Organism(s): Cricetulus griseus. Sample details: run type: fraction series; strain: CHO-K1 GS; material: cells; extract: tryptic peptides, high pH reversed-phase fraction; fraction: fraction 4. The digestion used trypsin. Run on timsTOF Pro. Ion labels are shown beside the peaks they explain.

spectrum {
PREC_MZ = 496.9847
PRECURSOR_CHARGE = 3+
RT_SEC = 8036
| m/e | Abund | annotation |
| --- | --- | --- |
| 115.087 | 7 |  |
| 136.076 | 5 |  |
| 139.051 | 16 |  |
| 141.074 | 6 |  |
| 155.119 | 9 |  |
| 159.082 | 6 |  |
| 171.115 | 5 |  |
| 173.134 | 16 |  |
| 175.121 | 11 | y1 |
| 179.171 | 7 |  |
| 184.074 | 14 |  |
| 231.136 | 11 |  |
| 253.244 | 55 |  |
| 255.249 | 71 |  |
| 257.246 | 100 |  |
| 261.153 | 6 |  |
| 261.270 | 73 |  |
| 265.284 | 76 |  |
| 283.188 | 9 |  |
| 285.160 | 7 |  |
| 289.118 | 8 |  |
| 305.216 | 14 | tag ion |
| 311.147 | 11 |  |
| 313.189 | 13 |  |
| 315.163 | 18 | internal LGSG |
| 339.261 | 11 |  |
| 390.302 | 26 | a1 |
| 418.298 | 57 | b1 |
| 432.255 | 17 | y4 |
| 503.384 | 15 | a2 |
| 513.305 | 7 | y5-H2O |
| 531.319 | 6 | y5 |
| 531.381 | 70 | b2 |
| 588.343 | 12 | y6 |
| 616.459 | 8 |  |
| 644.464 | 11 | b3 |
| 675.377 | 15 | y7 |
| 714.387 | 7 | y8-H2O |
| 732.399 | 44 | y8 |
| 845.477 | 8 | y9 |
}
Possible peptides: {"(tmtpro)-LLLLGSGVGTVR": "99%"}
Modified residues: a TMTpro tag on the N-terminus
Formula: C61[13C]7H122N16[15N]2O18
Monoisotopic mass: 1487.9360 Da
Precursor mass error: -2.5 ppm
Intensity explained: 38%
Cleavages seen: 9 of 11
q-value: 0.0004
Precursor neutral mass: 1487.932 Da
Residues whose order the peaks leave open: G9-V11